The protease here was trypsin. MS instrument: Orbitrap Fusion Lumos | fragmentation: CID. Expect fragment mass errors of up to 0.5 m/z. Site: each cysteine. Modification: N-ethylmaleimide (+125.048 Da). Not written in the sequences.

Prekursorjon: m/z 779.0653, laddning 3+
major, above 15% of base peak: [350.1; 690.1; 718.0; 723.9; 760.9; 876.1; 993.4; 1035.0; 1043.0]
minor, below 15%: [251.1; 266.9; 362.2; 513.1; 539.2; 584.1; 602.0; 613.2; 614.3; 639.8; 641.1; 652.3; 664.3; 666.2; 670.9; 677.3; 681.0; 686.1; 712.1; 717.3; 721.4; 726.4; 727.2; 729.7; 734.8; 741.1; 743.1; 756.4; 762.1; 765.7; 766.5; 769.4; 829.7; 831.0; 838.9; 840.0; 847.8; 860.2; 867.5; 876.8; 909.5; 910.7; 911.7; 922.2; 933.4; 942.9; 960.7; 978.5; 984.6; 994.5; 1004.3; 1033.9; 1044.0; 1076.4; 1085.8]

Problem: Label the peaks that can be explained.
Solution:
y6 677.3
y8 +QK 933.4
y13²⁺ 734.8
y17²⁺ 911.7
y18²⁺ +Y 993.4
y19²⁺ +V 1043.0
b2 +LH 251.1
b3 +V 350.1
b17²⁺ 942.9
b18²⁺ +A 978.5
b19²⁺ +L 1035.0
b20³⁺ +T 723.9
y3-H2O 362.2
y19-H2O²⁺ 1033.9
y12²⁺ or b12²⁺ 666.2

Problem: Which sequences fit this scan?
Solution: LHVYAGPEHAQQAQKPEALTF
Probability correct: 0.99
Runners-up: n/a